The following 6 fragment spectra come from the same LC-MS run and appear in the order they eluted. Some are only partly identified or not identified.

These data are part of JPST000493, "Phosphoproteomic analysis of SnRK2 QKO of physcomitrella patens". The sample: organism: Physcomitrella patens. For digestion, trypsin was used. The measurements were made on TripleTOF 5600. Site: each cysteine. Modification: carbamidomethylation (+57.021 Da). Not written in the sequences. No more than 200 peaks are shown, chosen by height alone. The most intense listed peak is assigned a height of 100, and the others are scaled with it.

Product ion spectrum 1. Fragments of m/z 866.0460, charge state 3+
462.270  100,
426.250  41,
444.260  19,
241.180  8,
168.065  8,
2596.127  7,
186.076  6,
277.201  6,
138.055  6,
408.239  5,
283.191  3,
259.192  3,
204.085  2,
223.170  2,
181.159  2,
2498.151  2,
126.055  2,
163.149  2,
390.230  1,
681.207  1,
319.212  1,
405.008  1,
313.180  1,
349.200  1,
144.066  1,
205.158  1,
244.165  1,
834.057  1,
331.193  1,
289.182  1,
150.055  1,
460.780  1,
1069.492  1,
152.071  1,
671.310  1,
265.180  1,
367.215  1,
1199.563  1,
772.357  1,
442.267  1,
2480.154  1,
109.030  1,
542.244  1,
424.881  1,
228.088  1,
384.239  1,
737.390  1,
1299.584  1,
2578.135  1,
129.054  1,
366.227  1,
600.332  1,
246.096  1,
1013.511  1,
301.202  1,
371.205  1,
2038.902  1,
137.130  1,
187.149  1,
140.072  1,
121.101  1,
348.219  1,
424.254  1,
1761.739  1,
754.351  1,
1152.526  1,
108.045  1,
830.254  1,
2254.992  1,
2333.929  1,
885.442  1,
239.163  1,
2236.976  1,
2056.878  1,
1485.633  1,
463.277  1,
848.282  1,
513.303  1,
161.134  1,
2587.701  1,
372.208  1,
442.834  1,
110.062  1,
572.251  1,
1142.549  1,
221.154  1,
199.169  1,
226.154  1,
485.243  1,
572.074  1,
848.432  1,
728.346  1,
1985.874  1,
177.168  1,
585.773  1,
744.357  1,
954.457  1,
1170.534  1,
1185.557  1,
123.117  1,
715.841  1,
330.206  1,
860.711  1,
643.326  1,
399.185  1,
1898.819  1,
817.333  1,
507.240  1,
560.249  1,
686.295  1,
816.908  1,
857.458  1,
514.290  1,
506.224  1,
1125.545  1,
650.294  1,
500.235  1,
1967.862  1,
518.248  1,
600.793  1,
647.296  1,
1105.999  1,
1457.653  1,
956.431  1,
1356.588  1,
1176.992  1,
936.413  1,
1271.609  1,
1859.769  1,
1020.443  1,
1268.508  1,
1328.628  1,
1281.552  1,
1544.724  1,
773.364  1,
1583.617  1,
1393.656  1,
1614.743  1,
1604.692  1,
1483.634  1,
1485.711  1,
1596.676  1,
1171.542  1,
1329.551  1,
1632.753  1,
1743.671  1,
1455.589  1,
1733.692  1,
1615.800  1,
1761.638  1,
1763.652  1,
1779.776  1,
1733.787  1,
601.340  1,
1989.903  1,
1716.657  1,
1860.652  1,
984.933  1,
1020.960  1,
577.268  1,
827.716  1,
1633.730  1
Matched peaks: 244.165 y2+ +PK, 371.205 b3+ +RVD, 485.243 b4+ +N, 671.310 b6+ +GE, 772.357 b7+ +T, 885.442 b8+ +I, 1779.776 b16+, 1176.992 b21++, 226.154 y2-H2O+, 204.085 y3-H2O++, 424.254 y4-H3PO4+, 848.432 y8-H3PO4+, 754.351 b7-H2O+, 954.457 b9-H2O+, 1069.492 b10-H2O+, 1170.534 b11-H2O+, 585.773 b11-H2O++, 1299.584 b12-H2O+, 650.294 b12-H2O++, 1356.588 b13-H2O+, 1485.633 b14-H2O+, 1633.730 b15-NH3+, 1761.739 b16-H2O+, 1898.819 b17-H2O+, 1985.874 b18-H2O+, 2056.878 b19-H2O+, 2254.992 b21-H3PO4+, 2596.127 precursor+, 773.364 b7+ iso1, 1171.542 b11-H2O+ iso1
Candidate: RVDNGETISDTEGEFEHSAPT(+79.97)PK, 0.30; else RVDNGETISDTEGEFEHS(+79.97)APTPK, 0.15; else RVDNGETIS(+79.97)DTEGEFEHSAPTPK, 0.05
Same sequence; the site is what is uncertain.
Measured neutral mass: 2595.116 Da

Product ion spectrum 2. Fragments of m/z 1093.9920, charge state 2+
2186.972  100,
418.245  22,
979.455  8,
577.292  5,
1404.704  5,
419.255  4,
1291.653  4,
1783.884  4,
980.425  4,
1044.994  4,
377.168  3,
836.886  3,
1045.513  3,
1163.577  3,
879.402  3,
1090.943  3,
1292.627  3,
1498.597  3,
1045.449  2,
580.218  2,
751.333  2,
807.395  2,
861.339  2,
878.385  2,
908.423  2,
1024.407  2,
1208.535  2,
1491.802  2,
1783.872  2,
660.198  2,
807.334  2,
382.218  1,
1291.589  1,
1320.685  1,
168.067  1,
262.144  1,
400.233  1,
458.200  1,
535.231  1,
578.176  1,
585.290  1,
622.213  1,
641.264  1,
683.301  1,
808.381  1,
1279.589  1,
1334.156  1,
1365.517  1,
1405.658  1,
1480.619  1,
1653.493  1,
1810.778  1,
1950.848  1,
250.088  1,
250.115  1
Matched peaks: 262.144 y2+ +DK, 377.168 y3+ +D, 577.292 y5+ +TV, 979.455 y9+, 1163.577 y11+ +AI, 1291.653 y12+ +Q, 1404.704 y13+ +L, 1024.407 b9+, 1208.535 b11+ +AI, 1810.778 b17+, 1291.589 b12-H2O+, 1044.994 precursor-H3PO4++, 2186.972 precursor+
Candidate: ESNS(+79.97)PTSLQAITATETVDDK, 0.45; else ESNSPTS(+79.97)LQAITATETVDDK, 0.25; else ESNSPT(+79.97)SLQAITATETVDDK, 0.10
Same sequence; the site is what is uncertain.
Measured neutral mass: 2185.969 Da

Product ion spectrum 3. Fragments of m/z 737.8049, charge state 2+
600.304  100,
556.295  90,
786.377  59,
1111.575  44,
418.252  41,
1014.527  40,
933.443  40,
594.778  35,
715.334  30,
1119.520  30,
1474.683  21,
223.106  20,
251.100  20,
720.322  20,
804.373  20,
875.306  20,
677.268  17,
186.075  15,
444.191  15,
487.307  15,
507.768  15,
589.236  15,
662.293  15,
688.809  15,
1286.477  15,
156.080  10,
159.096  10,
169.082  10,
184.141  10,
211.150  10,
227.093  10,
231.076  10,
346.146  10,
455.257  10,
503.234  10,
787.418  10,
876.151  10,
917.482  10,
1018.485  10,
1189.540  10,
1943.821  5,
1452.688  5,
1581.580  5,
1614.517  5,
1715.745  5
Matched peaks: 600.304 y5+, 715.334 y6+ +D, 786.377 y7+ +A, 933.443 y8+ +F, 1119.520 y9+ +W, 875.306 b7+, 594.778 y10-H3PO4++, 444.191 b4-H3PO4+, 662.293 b6-H3PO4+, 688.809 precursor-H3PO4++
Candidate: STS(+79.97)WFADPEAQR, 0.45; else S(+79.97)TSWFADPEAQR, 0.40; else ST(+79.97)SWFADPEAQR, 0.10
Same sequence; the site is what is uncertain.
Measured neutral mass: 1473.595 Da

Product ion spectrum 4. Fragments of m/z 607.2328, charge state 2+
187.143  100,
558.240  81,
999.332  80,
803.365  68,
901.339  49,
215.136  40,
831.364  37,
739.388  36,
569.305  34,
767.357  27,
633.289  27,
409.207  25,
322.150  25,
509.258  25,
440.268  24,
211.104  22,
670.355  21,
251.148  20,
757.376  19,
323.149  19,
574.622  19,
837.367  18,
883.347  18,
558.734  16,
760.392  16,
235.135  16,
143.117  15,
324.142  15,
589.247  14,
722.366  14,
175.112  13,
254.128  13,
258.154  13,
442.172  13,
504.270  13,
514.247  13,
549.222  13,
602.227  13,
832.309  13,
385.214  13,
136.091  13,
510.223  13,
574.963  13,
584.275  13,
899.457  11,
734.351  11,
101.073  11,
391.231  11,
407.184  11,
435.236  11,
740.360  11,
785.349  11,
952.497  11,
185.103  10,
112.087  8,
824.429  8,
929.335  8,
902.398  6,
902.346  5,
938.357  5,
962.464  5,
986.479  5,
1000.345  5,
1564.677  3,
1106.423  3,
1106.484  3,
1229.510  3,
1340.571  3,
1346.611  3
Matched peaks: 322.150 y2+ +M(+15.99)R, 435.236 y3+ +L, 602.227 y4+ +S(+79.97), 832.309 y6+ +TE, 999.332 y7+ +S(+79.97), 215.136 b2+ +TL, 258.154 y2-CH4SO+, 633.289 y5-H3PO4+, 734.351 y6-H3PO4+, 901.339 y7-H3PO4+, 514.247 b5-H3PO4+, 187.143 a2+, 558.240 precursor-H3PO4++, 902.346 y7-H3PO4+ iso1
Candidate: TLS(+79.97)TES(+79.97)LM(+15.99)R, 0.98
Mass error: +1.0 ppm
Measured neutral mass: 1212.451 Da

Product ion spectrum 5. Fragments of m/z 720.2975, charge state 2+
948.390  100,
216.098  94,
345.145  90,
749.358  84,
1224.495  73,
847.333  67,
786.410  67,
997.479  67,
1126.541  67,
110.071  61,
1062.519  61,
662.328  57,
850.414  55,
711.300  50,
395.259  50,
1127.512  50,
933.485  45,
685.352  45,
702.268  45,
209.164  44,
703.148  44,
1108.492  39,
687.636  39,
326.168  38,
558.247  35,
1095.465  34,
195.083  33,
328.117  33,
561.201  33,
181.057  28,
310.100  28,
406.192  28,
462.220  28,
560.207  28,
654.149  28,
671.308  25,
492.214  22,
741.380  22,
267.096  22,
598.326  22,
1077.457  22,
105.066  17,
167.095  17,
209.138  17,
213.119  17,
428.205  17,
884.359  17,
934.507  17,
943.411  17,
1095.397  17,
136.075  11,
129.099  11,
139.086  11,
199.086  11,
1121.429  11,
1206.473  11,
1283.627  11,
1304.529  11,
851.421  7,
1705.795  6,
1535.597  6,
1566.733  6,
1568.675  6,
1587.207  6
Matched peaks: 847.333 y7+, 948.390 y8+ +T, 1095.465 y9+ +F, 1224.495 y10+ +E, 216.098 b2+ +SQ, 345.145 b3+ +E, 492.214 b4+ +F, 462.220 y4-H3PO4+, 662.328 y6-H3PO4+, 749.358 y7-H3PO4+, 850.414 y8-H3PO4+, 997.479 y9-H3PO4+, 1077.457 y9-H2O+, 1126.541 y10-H3PO4+, 1206.473 y10-H2O+, 328.117 b3-NH3+, 671.308 precursor-H3PO4++, 711.300 precursor-H2O++, 851.421 y8-H3PO4+ iso1
Candidate: SQEFTSSIS(+79.97)M(+15.99)AR, 0.90; else SQEFTSS(+79.97)ISM(+15.99)AR, 0.05
Same sequence; the site is what is uncertain.
Mass error: +0.3 ppm
Measured neutral mass: 1438.580 Da

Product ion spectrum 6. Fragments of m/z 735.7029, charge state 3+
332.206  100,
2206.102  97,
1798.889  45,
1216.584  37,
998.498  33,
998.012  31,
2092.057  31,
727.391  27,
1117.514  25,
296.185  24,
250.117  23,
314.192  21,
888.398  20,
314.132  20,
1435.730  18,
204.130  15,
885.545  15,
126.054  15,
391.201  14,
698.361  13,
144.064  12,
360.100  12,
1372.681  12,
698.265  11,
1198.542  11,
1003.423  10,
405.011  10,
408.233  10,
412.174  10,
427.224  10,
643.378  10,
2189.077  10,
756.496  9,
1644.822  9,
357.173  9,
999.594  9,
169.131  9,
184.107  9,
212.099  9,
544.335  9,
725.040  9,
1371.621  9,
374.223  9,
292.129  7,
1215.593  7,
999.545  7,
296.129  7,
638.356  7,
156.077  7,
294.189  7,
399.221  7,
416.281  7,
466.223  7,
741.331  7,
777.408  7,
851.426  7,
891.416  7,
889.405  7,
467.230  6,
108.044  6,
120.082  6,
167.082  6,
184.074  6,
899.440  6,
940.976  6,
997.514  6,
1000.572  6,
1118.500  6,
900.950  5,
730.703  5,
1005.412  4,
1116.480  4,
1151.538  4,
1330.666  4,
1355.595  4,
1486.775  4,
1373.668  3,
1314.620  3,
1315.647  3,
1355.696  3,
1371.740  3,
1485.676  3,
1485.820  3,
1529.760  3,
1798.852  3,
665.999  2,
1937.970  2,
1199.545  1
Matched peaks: 156.077 y1+ +H, 741.331 y6+, 888.398 y7+ +F, 1003.423 y8+ +D, 1215.593 y10+ +VL, 1314.620 y11+ +V, 899.440 y16++, 997.514 y18++ +PV, 212.099 b2+ +NP, 1198.542 y10-NH3+, 292.129 b3-NH3+, 391.201 b4-NH3+, 184.107 a2+, 120.082 immonium F, 889.405 y7+ iso1, 1199.545 y10-NH3+ iso1
Candidate: NPPVPSEIGVVLDFGREENH, 0.90
Mass error: +0.3 ppm
Measured neutral mass: 2204.087 Da